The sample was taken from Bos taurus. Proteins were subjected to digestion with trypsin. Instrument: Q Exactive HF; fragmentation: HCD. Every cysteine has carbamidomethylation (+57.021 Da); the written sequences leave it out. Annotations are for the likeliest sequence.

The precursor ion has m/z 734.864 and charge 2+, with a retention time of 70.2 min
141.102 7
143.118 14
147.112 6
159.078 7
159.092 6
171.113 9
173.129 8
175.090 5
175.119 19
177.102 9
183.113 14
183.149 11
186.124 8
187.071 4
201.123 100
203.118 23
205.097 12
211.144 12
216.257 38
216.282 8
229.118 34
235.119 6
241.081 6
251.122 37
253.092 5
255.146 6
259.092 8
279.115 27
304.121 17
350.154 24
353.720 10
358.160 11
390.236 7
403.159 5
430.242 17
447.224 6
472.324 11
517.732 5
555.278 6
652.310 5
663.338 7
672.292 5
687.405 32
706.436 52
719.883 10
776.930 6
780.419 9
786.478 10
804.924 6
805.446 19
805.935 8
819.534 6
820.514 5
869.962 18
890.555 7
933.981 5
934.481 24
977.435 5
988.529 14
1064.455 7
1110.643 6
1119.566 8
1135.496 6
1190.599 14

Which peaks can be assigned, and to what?
mz,ion
147.112,y1 +K
390.236,y4 +SVG
687.405,y7 +PSL
786.478,y8 +V
988.529,y10 +SD
1119.566,y11 +M
1190.599,y12 +A
279.115,b2 +FM
350.154,b3 +A
186.124,y2-H2O
251.122,a2

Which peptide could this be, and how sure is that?
FMAMSDVPSLSVGK
How sure: near certain, 99%
Other possibilities: none in contention

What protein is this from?
Focadhesin (FOCAD, A0A3Q1MN26), residues 620 to 633.